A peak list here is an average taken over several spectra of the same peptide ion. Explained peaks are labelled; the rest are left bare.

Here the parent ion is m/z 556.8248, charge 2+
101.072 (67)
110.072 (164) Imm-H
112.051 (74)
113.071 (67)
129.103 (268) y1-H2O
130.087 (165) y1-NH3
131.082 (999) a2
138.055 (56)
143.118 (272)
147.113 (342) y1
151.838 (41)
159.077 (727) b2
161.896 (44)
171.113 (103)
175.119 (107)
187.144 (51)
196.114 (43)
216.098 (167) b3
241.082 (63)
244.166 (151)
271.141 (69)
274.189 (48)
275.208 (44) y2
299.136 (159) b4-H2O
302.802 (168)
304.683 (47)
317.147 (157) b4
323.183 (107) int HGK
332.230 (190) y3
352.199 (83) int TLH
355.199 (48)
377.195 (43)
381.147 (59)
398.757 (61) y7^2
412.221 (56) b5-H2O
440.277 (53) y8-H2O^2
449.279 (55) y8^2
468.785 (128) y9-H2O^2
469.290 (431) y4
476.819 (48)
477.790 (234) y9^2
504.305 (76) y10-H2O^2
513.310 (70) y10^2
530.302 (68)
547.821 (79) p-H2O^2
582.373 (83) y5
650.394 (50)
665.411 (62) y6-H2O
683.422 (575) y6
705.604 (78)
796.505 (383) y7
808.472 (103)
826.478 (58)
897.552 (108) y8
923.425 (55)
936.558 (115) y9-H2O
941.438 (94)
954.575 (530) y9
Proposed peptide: SAGTITLHGKK
Probability correct: 99%
Other possibilities: -
PTMs: none | Molecular formula: C48H85N15O15 | Bonds covered: 10 of 10 | Stretches of unproven order: none

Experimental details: The sample material stems from Escherichia coli. Peptides were fragmented with HCD.